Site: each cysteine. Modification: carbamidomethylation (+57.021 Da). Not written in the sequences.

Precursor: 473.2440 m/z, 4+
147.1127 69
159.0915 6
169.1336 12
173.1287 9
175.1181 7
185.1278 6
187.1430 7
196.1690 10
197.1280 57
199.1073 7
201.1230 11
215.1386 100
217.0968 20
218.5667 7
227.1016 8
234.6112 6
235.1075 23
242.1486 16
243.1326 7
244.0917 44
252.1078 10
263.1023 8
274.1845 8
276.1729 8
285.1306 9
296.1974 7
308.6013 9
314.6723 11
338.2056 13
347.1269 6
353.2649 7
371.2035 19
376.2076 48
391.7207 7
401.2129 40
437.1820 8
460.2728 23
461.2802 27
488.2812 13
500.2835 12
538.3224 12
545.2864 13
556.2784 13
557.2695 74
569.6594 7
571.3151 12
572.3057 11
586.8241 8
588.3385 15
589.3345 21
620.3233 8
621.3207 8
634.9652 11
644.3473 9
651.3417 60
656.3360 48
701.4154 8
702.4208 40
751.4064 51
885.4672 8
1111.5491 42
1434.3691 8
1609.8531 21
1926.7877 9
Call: FDQLFKPESGPVNHFK
Confidence: confident, 99%
Alternatives: none in contention
Elemental formula: C89H128N22O24; Error: -0.2 ppm; Share of listed intensity explained: 19%; Backbone bonds with an ion: 8 of 15; Neutral mass: 1888.947 Da; Order not fixed by the main ion series: F1-D2, Q3-F5, P7-E8, S9-G10, N13-F15
Fragment assignments:
- y1, 147.1127
- a2, 235.1075
- b2, 263.1023
- y6++, 371.2035
- y4, 545.2864
- y10++, 556.2784
- y11++, 620.3233
- y5, 644.3473
- y8, 885.4672
- y10, 1111.5491
- y14-H2O, 1609.8531

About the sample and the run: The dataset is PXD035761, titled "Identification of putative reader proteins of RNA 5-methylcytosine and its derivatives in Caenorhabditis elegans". The sample was prepared from Caenorhabditis elegans. Sample details: material: whole worm lysate, RNA bait pulldown; time: gravid adult; medium: NGM plates with E. coli HB101. Digestion was done with trypsin. Spectra from Q Exactive. These are deconvoluted peaks, so an ion of higher charge, the precursor included, can appear at its 1+ m/z.